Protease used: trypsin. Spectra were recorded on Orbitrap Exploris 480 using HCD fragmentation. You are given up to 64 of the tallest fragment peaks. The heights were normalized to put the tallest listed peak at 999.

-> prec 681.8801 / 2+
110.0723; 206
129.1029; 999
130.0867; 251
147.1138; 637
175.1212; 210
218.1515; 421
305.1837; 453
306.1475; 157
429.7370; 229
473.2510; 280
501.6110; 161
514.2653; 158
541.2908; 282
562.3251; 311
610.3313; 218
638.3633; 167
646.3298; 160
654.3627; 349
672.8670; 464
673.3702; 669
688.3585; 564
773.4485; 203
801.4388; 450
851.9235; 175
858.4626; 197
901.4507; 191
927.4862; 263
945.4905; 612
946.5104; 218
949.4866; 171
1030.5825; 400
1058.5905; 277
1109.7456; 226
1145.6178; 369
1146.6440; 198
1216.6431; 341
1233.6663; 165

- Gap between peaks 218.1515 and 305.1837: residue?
  Difference 87.0322, in line with serine (S) (residue mass 87.0320).

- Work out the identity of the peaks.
  147.1138 [y1 +K], 218.1515 [y2 +A], 305.1837 [y3 +S], 562.3251 [y6 +GSL], 541.2908 [b5], 688.3585 [b6 +F], 801.4388 [b7 +I], 858.4626 [b8 +G], 429.7370 [b8^2], 945.4905 [b9 +S], 473.2510 [b9^2], 1058.5905 [b10 +L], 1145.6178 [b11 +S], 1216.6431 [b12 +A], 129.1029 [y1-H2O], 130.0867 [y1-NH3], 927.4862 [b9-H2O], 773.4485 [a7], 1030.5825 [a10], 672.8670 [precursor-H2O^2], 673.3702 [precursor-NH3^2]

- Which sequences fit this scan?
  RQNAAFIGSLSAK
Certainty: confident, 99%

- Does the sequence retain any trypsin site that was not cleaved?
  1: after R1.

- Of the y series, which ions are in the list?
  y1, y2, y3 and y6.